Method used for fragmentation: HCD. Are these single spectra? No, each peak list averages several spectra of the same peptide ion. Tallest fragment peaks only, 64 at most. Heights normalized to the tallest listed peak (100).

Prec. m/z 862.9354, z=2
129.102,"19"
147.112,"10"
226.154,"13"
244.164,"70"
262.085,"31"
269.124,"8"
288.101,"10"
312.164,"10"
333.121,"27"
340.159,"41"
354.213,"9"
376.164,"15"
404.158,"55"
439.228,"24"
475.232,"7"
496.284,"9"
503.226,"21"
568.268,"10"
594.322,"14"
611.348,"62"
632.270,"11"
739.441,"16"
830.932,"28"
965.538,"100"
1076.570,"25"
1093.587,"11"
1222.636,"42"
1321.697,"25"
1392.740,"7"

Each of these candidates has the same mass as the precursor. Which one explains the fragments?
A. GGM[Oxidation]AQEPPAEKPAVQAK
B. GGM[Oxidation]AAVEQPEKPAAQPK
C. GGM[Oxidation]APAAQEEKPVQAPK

Answer: B
b and y ion matches: 4 for A, 14 for B and 5 for C.

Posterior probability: 0.99
Matched peaks:
y1-H2O 129.102
y1 147.112
y2-H2O 226.154
y2 244.164
b3 262.085
b4-CH4SO 269.124
b4 333.121
b5-CH4SO 340.159
y3-H2O 354.213
a5 376.164
b5 404.158
b6-CH4SO 439.228
a6 475.232
b6 503.226
b7-CH4SO 568.268
y6-NH3 594.322
y6 611.348
b7 632.270
y7 739.441
parent-CH4SO++ 830.932
y9 965.538
y10-NH3 1076.570
y10 1093.587
y11 1222.636
y12 1321.697
y13 1392.740